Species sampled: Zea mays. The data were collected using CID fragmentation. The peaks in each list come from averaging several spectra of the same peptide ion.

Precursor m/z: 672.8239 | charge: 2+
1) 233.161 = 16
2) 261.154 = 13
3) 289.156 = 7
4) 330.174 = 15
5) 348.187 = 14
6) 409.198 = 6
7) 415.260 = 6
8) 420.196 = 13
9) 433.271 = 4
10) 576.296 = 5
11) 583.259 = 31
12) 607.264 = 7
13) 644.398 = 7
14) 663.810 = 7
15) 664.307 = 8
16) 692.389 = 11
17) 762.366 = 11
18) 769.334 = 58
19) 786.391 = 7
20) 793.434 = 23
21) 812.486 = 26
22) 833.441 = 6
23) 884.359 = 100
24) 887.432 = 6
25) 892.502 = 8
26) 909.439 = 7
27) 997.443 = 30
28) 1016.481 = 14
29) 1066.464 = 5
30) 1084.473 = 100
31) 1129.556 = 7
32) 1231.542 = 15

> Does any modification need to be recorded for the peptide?
No.

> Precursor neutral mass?
1343.633 Da, from (m/z − 1.00728) × 2.

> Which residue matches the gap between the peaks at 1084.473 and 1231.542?
The gap amounts to 147.069; the matching residue is phenylalanine (F) at residue mass 147.068.

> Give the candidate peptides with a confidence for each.
LFSIDWYMNR
How sure: firm, 99%

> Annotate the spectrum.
{"233.161": "a2", "261.154": "b2", "289.156": "y2", "330.174": "b3-H2O", "348.187": "b3", "420.196": "y3", "576.296": "b5", "583.259": "y4", "607.264": "y9-H2O²⁺", "663.810": "p-H2O²⁺", "664.307": "p-NH3²⁺", "762.366": "b6", "769.334": "y5", "884.359": "y6", "997.443": "y7", "1066.464": "y8-H2O", "1084.473": "y8", "1231.542": "y9"}

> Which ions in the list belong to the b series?
b2, b3, b5 and b6.

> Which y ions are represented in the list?
y2, y3, y4, y5, y6, y7, y8 and y9.

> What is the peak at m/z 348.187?
Peak m/z 348.187 -> b3: the first 3 residues (LFS), charge 1+.

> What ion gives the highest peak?
m/z 1084.473: y8, the last 8 residues (SIDWYMNR), charge 1+.